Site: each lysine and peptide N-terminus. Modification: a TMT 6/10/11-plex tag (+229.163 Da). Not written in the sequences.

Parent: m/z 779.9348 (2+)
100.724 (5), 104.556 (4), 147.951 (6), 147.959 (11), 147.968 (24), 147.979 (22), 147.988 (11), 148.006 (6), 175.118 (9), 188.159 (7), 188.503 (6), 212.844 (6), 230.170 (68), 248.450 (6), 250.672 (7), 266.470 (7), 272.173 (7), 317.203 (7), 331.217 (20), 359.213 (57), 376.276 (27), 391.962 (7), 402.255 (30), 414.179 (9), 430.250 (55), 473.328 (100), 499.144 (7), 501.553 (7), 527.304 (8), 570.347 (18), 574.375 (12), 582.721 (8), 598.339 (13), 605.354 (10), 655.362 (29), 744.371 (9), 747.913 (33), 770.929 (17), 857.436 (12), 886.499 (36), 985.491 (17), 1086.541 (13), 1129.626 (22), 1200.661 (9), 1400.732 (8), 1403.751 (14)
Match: EAPAGW[+15.9949]QTPK
ID confidence: 90%
Theoretical neutral mass: 1557.8557 Da
Error: -0.4 ppm
Matched intensity: 68%
Bonds covered: 9 of 9
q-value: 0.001
Protein's organism: Canis lupus
Precursor neutral mass: 1557.855 Da
Ion assignments:
376.276 → y1
473.328 → y2
574.375 → y3
1129.626 → y8
1200.661 → y9
359.213 → b1
430.250 → b2
527.304 → b3
598.339 → b4
655.362 → b5
857.436 → b6
985.491 → b7
1086.541 → b8
886.499 → y5-H2O
331.217 → a1
402.255 → a2
570.347 → a4
770.929 → parent-H2O^2
230.170 → tag ion

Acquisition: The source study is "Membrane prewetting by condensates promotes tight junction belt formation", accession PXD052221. The sample material stems from Canis lupus familiaris. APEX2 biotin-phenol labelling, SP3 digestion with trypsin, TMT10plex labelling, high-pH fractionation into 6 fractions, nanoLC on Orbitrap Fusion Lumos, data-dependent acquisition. Sample details: strain: MDCK-II. The enzyme used for digestion was trypsin. Spectrometer: Orbitrap Fusion Lumos.